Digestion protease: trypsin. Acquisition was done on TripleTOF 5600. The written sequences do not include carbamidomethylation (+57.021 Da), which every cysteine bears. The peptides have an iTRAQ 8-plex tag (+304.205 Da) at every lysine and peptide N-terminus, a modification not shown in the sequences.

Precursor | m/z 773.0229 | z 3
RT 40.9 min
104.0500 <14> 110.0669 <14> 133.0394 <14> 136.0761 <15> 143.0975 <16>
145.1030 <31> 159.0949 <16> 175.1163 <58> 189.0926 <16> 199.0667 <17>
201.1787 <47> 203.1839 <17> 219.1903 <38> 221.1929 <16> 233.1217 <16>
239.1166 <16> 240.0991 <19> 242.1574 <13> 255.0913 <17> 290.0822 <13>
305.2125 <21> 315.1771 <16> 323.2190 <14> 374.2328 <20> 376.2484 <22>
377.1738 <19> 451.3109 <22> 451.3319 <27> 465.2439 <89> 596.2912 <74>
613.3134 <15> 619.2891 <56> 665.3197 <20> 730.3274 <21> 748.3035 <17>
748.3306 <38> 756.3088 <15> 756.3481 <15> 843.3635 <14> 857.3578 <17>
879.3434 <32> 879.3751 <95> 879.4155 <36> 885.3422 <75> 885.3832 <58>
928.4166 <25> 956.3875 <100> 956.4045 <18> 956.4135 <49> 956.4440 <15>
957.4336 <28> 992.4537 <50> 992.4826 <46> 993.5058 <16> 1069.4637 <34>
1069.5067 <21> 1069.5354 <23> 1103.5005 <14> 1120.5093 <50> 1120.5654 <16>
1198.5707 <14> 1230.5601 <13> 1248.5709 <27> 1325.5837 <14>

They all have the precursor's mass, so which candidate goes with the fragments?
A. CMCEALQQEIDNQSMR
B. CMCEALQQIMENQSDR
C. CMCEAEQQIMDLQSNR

Candidate B: CMCEALQQIMENQSDR.

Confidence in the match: almost certain
Peaks accounted for:
- immonium M, 104.0500
- y1, 175.1163
- y3(2+), 189.0926
- internal CE, 290.0822
- whole tag, 305.2125
- y3, 377.1738
- b1, 465.2439
- b2, 596.2912
- y5, 619.2891
- y6, 748.3306
- b3, 756.3088
- a4, 857.3578
- y7, 879.3751
- b4, 885.3422
- b5, 956.3875
- y8, 992.4537
- b6, 1069.4637
- y9-NH3, 1103.5005
- y9, 1120.5093
- y10-H2O, 1230.5601
- y10, 1248.5709
- b8, 1325.5837